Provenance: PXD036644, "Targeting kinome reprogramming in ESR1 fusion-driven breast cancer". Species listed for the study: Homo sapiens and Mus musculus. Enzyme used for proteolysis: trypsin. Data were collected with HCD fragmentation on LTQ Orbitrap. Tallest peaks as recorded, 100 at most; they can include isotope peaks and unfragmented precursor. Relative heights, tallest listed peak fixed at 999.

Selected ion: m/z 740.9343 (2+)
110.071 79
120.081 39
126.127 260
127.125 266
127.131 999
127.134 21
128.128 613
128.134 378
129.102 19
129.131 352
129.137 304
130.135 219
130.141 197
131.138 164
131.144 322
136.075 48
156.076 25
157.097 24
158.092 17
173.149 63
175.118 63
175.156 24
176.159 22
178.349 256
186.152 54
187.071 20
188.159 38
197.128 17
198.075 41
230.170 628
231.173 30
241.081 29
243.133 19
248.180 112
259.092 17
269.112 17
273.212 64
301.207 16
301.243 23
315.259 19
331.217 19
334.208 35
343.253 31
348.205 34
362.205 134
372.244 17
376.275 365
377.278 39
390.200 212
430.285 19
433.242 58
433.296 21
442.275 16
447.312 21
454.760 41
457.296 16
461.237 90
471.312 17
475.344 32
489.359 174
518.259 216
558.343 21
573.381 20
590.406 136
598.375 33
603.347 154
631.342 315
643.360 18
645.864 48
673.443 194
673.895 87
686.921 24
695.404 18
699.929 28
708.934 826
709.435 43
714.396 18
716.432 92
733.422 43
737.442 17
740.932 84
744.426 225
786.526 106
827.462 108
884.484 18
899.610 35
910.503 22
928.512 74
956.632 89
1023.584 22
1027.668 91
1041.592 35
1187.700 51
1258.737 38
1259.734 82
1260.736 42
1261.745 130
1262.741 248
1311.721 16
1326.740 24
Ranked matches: {"[TMT6plex]-C[Carbamidomethyl]AGLLM[Oxidation]TLK[TMT6plex]": "confident, 99%"}
Molecular formula: C59[13C]8H119N13[15N]2O17S2; Calculated mass: 1479.8559 Da; Mass error: -1.2 ppm; Matched intensity: 78%; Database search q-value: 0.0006; Precursor neutral mass: 1479.854 Da; Order taken from the database: none
Peaks accounted for:
* 126.127 = tag reporter
* 127.125 = tag reporter
* 127.131 = tag reporter
* 127.134 = tag reporter
* 128.128 = tag reporter
* 128.134 = tag reporter
* 129.131 = tag reporter
* 129.137 = tag reporter
* 130.135 = tag reporter
* 130.141 = tag reporter
* 131.138 = tag reporter
* 131.144 = tag reporter
* 230.170 = cleaved tag
* 231.173 = cleaved tag 13C
* 362.205 = a1
* 376.275 = y1
* 377.278 = y1 13C
* 390.200 = b1
* 433.242 = a2
* 461.237 = b2
* 489.359 = y2
* 518.259 = b3
* 573.381 = y3-NH3
* 590.406 = y3
* 603.347 = a4
* 631.342 = b4
* 673.443 = y4-CH4SO
* 708.934 = precursor-CH4SO^2
* 709.435 = precursor-CH4SO^2 13C
* 716.432 = a5
* 737.442 = y4
* 740.932 = precursor^2
* 744.426 = b5
* 786.526 = y5-CH4SO
* 827.462 = b6-CH4SO
* 899.610 = y6-CH4SO
* 928.512 = b7-CH4SO
* 956.632 = y7-CH4SO
* 1027.668 = y8-CH4SO
* 1041.592 = b8-CH4SO